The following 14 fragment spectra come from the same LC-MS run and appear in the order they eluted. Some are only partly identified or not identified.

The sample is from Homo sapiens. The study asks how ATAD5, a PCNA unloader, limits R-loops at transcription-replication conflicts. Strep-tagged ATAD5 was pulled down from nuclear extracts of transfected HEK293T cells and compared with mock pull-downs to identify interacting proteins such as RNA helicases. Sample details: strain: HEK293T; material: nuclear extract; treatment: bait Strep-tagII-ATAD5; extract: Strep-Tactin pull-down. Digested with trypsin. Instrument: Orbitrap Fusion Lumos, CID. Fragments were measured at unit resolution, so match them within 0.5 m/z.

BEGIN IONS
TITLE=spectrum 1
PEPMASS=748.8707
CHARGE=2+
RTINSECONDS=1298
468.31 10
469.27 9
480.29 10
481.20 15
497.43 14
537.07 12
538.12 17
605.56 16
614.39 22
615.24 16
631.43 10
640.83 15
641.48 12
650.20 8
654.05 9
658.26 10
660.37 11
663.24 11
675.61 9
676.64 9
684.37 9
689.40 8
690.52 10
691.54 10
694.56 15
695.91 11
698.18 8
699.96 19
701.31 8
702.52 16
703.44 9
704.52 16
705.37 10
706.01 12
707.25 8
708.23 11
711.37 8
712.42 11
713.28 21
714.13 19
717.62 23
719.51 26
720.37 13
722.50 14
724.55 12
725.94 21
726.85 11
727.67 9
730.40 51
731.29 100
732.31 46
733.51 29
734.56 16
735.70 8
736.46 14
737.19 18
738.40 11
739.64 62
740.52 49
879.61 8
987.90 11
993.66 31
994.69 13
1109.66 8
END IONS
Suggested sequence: SEATDGGFTSQIRK
ID confidence: confident
Explained peaks:
m/z 739.64: precursor-H2O^2
m/z 993.66: y9
m/z 614.39: y5-NH3
m/z 605.56: y11^2
m/z 497.43: y9^2
m/z 994.69: y9 iso1
m/z 631.43: y5
m/z 879.61: y7

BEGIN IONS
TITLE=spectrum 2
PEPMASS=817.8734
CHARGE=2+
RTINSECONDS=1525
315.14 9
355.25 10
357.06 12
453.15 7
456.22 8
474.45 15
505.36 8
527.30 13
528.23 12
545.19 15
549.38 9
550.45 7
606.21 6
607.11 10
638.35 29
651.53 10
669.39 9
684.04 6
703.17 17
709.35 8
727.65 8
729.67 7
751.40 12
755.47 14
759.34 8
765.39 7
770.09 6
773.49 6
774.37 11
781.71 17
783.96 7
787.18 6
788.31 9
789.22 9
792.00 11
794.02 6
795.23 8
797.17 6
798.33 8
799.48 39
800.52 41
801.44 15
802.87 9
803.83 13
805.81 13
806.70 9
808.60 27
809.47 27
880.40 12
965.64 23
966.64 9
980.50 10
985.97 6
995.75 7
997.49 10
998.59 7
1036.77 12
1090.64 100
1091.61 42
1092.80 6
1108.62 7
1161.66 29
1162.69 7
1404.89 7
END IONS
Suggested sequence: TENEAPIEISSDDSK
ID confidence: fairly confident
Explained peaks:
m/z 1090.64: y10
m/z 1091.61: y10 iso1
m/z 638.35: y6
m/z 1161.66: y11
m/z 703.17: y13^2
m/z 545.19: b5
m/z 755.47: b7
m/z 527.30: b5-H2O
m/z 751.40: y7
m/z 880.40: y8
m/z 980.50: b9-NH3
m/z 997.49: b9
m/z 456.22: b4-H2O
m/z 1162.69: y11 iso1
m/z 998.59: b9 iso1

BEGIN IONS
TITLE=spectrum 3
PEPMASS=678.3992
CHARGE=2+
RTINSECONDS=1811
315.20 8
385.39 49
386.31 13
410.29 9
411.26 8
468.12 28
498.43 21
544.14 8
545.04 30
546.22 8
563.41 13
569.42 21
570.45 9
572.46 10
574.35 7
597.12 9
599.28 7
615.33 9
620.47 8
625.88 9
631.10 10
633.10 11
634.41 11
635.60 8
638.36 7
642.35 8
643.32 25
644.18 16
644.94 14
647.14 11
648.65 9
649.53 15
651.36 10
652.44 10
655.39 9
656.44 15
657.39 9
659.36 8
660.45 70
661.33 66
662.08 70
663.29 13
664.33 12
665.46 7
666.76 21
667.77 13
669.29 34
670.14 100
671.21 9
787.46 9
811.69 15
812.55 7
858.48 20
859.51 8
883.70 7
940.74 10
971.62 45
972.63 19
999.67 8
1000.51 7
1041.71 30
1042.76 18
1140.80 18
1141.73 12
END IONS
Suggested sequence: SKVTEEIAIPLR
ID confidence: confident
Explained peaks:
m/z 385.39: y3
m/z 971.62: b9
m/z 669.29: precursor-H2O^2
m/z 1041.71: y9
m/z 498.43: y4
m/z 569.42: y5
m/z 858.48: b8
m/z 972.63: b9 iso1
m/z 1042.76: y9 iso1
m/z 1140.80: y10
m/z 656.44: b6-H2O
m/z 811.69: y7
m/z 386.31: y3 iso1
m/z 1141.73: y10 iso1
m/z 940.74: y8
m/z 570.45: y5 iso1
m/z 787.46: b7
m/z 859.51: b8 iso1
m/z 315.20: b3
m/z 812.55: y7 iso1

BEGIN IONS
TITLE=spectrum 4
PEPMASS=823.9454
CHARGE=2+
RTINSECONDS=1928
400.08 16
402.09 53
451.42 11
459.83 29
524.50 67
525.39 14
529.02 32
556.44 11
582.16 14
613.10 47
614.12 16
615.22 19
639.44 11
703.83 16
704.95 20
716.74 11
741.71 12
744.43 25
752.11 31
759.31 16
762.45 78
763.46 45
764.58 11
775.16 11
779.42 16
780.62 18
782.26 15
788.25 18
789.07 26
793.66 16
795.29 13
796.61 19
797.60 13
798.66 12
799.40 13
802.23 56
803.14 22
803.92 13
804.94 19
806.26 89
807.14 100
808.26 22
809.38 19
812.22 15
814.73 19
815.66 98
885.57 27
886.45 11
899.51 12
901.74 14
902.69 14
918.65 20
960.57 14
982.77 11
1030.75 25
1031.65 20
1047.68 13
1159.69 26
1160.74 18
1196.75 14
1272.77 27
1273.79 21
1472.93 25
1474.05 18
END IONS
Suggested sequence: SGGGVLEERPLTLYR
ID confidence: confident
Explained peaks:
m/z 762.45: y6
m/z 524.50: y8^2
m/z 763.46: y6 iso1
m/z 752.11: y13^2
m/z 459.83: y7^2
m/z 1272.77: y10-NH3
m/z 885.57: b9
m/z 1159.69: y9-NH3
m/z 1472.93: b14
m/z 744.43: y6-H2O
m/z 1030.75: y8-NH3
m/z 1273.79: y10-NH3 iso1
m/z 1031.65: y8-NH3 iso1
m/z 918.65: y7
m/z 1474.05: b14 iso1
m/z 1160.74: y9-NH3 iso1
m/z 780.62: y14^2
m/z 1196.75: b12
m/z 1047.68: y8
m/z 886.45: b9 iso1
m/z 982.77: b10
m/z 451.42: y3

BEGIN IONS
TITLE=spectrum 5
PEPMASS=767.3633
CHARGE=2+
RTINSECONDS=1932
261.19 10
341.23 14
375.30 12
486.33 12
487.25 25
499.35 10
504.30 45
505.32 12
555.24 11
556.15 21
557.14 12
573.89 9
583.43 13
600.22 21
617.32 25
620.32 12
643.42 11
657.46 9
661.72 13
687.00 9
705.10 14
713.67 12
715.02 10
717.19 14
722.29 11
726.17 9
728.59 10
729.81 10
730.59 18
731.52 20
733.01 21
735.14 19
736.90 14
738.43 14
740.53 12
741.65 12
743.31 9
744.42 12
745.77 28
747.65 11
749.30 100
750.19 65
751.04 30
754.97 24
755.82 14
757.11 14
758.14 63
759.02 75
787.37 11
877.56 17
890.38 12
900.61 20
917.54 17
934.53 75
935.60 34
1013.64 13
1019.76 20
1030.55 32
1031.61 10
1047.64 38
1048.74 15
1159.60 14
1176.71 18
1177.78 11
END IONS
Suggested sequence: NNEEIGM[Oxidation]LLENNK
ID confidence: confident
Explained peaks:
m/z 934.53: y8
m/z 758.14: precursor-H2O^2
m/z 504.30: y4
m/z 1047.64: y9
m/z 935.60: y8 iso1
m/z 1030.55: b9
m/z 487.25: b4
m/z 617.32: y5
m/z 730.59: y6
m/z 1176.71: y10
m/z 877.56: y7
m/z 917.54: b8 or y8-NH3
m/z 1048.74: y9 iso1
m/z 341.23: b3-NH3
m/z 1159.60: b10
m/z 375.30: y3
m/z 505.32: y4 iso1
m/z 486.33: y4-H2O
m/z 1177.78: y10 iso1
m/z 787.37: b7-NH3
m/z 1031.61: b9 iso1
m/z 261.19: y2
m/z 657.46: b6

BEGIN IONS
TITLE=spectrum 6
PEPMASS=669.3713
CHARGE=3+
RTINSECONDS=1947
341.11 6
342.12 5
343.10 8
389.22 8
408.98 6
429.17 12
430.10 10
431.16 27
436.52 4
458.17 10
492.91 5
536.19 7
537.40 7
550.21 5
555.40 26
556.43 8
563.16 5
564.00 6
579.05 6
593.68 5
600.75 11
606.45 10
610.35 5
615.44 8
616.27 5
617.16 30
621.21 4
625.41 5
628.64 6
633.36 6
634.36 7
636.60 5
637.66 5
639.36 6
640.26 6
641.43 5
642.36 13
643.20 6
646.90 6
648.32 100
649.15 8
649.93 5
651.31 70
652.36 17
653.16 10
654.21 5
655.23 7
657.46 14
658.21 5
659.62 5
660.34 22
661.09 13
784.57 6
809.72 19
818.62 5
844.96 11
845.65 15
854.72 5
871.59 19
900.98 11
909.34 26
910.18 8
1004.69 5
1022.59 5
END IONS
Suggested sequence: [Acetyl]-M[Oxidation]QAFLKGTSISTKPPLTK
ID confidence: confident
Explained peaks:
m/z 909.34: y17^2
m/z 555.40: y5
m/z 871.59: y8
m/z 809.72: y15^2
m/z 844.96: y16^2
m/z 606.45: y17^3 or y12-H2O^2
m/z 458.17: y4
m/z 556.43: y5 iso1
m/z 615.44: y12^2
m/z 536.19: b4
m/z 784.57: y7
m/z 492.91: y9^2
m/z 1022.59: b9

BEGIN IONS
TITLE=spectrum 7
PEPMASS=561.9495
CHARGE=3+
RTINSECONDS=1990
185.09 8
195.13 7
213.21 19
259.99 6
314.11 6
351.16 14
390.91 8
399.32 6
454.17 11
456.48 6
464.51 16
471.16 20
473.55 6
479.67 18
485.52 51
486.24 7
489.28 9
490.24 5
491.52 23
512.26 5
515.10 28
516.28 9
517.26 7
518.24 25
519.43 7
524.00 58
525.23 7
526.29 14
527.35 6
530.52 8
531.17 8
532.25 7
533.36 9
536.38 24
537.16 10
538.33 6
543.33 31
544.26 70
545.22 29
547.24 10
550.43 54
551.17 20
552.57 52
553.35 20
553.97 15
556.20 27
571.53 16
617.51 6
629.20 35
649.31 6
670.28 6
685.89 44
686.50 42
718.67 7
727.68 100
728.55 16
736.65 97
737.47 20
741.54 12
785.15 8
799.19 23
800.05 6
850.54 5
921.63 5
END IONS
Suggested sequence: DPTNDLTFYVSQKR
ID confidence: confident
Explained peaks:
m/z 736.65: y12^2
m/z 524.00: y13^3
m/z 685.89: y11^2
m/z 629.20: y10^2
m/z 543.33: b5
m/z 515.10: y8^2
m/z 556.20: precursor-H2O^3
m/z 518.24: y4
m/z 491.52: y12^3
m/z 213.21: b2
m/z 571.53: y9^2
m/z 464.51: y7^2
m/z 526.29: b5-NH3
m/z 390.91: y6^2
m/z 785.15: y13^2
m/z 185.09: a2
m/z 195.13: b2-H2O
m/z 519.43: y4 iso1
m/z 259.99: y4^2
m/z 314.11: b3
m/z 527.35: b5-NH3 iso1
m/z 617.51: y5

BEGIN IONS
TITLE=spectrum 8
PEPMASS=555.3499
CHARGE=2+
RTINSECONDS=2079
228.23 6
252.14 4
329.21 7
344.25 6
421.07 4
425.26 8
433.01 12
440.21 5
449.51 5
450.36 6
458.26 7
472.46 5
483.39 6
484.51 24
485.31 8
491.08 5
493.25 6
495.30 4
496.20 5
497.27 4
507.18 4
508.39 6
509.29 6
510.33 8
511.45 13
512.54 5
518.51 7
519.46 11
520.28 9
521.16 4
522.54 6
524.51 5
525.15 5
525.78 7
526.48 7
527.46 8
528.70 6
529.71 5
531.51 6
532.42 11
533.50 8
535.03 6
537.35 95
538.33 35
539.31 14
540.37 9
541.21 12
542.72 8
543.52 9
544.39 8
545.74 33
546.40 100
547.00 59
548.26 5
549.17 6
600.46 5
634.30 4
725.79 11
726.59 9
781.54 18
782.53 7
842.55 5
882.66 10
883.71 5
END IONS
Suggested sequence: INTPLLTPLK
ID confidence: fairly confident
Explained peaks:
m/z 546.40: precursor-H2O^2
m/z 781.54: y7
m/z 433.01: y8-H2O^2
m/z 882.66: y8
m/z 782.53: y7 iso1
m/z 329.21: b3
m/z 458.26: y4
m/z 228.23: b2
m/z 883.71: y8 iso1

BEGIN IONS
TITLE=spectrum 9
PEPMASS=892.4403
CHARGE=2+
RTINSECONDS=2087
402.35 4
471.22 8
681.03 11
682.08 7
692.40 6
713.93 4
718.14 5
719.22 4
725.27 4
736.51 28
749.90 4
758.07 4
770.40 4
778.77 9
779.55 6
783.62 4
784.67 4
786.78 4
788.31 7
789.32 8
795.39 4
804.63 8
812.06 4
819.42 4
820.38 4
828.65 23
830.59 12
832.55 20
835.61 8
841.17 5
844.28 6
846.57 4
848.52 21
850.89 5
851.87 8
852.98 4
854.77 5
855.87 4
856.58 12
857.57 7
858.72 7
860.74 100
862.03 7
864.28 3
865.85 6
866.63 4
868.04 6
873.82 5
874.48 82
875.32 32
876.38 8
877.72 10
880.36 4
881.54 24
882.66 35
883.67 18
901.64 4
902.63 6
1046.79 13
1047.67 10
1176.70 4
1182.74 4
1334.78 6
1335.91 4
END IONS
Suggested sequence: [Acetyl]-M[Oxidation]M[Oxidation]LGTEGGEGFVVKVR
ID confidence: fairly confident
Explained peaks:
m/z 804.63: y7
m/z 1334.78: y13
m/z 1176.70: y11
m/z 1335.91: y13 iso1
m/z 402.35: y3

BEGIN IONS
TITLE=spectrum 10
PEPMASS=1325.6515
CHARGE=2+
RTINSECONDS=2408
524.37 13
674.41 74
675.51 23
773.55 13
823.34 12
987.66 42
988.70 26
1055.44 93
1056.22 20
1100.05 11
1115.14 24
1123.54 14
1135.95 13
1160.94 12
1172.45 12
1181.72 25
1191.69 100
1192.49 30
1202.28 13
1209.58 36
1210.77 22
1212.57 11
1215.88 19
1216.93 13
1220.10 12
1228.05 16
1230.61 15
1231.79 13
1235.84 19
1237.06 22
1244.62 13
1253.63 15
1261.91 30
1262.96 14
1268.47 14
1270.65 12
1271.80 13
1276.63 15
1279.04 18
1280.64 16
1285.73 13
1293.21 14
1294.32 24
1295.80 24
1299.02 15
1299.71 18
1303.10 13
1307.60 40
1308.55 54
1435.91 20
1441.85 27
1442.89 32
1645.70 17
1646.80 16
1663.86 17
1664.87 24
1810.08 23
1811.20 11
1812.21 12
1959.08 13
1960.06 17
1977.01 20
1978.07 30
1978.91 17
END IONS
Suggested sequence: EC[Carbamidomethyl]HDPSDRLVPELDTIVPLESTK
ID confidence: fairly confident
Explained peaks:
m/z 1191.69: b10-H2O
m/z 1055.44: y19^2
m/z 674.41: y6
m/z 987.66: y9
m/z 1209.58: b10
m/z 1441.85: y13
m/z 988.70: y9 iso1
m/z 675.51: y6 iso1
m/z 1810.08: y16
m/z 1210.77: b10 iso1
m/z 1977.01: b17
m/z 1215.88: y11
m/z 1645.70: b14-H2O
m/z 1960.06: b17-NH3
m/z 1663.86: b14
m/z 1216.93: y11 iso1
m/z 773.55: y7
m/z 1959.08: b17-H2O
m/z 1202.28: b21^2
m/z 823.34: b7-H2O
m/z 1811.20: y16 iso1

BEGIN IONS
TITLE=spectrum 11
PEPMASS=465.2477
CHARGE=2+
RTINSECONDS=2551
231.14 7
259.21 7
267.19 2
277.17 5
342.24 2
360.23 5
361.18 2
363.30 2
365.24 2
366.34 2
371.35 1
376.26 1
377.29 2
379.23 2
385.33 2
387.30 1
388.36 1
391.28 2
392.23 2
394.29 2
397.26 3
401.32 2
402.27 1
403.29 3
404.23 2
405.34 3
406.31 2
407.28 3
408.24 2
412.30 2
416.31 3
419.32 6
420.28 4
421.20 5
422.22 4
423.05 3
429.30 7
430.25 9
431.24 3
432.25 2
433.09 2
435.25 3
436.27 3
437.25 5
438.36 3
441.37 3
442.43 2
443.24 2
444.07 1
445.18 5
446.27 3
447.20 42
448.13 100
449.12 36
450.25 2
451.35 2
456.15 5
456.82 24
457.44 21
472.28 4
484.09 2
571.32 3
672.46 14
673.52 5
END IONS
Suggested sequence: unidentified

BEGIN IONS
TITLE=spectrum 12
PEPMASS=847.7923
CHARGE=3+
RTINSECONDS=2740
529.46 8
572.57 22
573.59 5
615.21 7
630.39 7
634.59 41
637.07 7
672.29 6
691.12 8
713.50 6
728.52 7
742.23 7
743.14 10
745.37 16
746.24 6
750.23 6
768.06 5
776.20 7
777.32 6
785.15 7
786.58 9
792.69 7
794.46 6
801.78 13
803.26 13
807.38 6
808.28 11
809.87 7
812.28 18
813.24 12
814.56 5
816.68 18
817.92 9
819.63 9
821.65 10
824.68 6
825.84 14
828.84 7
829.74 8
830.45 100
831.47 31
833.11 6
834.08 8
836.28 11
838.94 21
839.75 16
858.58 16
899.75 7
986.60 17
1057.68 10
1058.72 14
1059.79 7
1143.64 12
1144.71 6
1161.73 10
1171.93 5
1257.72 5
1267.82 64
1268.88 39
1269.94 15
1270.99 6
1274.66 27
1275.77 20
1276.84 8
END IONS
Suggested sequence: C[Carbamidomethyl]RDVVDLSESLPLAEELNLLKK
ID confidence: fairly confident
Explained peaks:
m/z 830.45: a7
m/z 1267.82: y11
m/z 634.59: y11^2
m/z 1268.88: y11 iso1
m/z 1274.66: b11
m/z 1275.77: b11 iso1
m/z 986.60: y8
m/z 858.58: b7
m/z 745.37: b6
m/z 1143.64: b10-H2O
m/z 1057.68: y9
m/z 743.14: b13^2
m/z 529.46: y9^2
m/z 691.12: y12^2
m/z 728.52: y6
m/z 630.39: b5
m/z 1144.71: b10-H2O iso1
m/z 746.24: b6 iso1

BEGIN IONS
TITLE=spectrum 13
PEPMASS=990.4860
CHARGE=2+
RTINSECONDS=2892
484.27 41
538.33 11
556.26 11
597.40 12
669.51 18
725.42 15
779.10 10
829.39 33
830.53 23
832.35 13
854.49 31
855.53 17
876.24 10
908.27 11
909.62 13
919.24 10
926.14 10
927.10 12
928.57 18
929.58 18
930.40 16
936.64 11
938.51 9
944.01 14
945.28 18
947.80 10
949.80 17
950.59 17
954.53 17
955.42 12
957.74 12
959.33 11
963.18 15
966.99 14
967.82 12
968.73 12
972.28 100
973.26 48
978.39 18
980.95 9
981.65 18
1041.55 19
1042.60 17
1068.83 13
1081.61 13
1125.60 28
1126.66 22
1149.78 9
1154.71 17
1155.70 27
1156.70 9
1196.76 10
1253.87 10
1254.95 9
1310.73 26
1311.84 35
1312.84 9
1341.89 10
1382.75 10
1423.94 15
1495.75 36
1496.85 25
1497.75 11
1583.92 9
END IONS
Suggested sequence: LQDKQEHC[Carbamidomethyl]SQLESHLK
ID confidence: tentative
Explained peaks:
m/z 484.27: y4
m/z 1495.75: y12
m/z 854.49: y7
m/z 981.65: precursor-H2O^2
m/z 855.53: y7 iso1
m/z 725.42: b6-NH3
m/z 1583.92: b13

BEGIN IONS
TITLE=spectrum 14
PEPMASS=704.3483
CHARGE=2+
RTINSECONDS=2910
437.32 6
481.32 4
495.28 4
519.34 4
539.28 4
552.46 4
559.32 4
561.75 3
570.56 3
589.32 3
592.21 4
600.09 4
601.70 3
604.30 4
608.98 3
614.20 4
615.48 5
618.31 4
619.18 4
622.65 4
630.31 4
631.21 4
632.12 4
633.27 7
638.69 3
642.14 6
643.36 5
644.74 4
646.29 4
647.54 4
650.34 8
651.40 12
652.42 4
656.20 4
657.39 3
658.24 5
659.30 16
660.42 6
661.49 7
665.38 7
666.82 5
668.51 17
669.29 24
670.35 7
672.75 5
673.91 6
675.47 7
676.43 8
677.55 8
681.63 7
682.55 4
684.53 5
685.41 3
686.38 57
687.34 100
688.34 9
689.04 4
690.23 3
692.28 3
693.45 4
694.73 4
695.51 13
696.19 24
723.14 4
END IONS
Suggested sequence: no peptide assigned